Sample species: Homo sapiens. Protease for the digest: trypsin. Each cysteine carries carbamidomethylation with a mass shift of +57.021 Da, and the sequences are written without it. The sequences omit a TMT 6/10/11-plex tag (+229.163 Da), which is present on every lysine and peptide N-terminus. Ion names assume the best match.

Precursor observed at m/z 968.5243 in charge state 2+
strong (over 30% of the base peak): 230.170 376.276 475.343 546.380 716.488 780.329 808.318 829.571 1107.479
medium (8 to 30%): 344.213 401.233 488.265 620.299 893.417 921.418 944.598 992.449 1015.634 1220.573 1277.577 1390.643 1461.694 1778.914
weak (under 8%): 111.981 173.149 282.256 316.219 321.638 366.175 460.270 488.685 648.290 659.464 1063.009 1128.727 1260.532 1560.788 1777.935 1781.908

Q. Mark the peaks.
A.
- 230.170: intact tag
- 316.219: a1
- 344.213: b1
- 376.276: y1
- 401.233: b2
- 460.270: a3
- 475.343: y2
- 488.265: b3
- 546.380: y3
- 620.299: a4
- 648.290: b4
- 659.464: y4
- 716.488: y5
- 780.329: a5
- 808.318: b5
- 829.571: y6
- 893.417: a6
- 921.418: b6
- 944.598: y7
- 992.449: b7
- 1015.634: y8
- 1107.479: b8
- 1128.727: y9
- 1220.573: b9
- 1277.577: b10
- 1390.643: b11
- 1461.694: b12
- 1560.788: b13

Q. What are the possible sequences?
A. NGSCCIADLGLAVK
Assignment confidence: 0.99
Alternative assignments: none found

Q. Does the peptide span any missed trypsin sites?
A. No, none.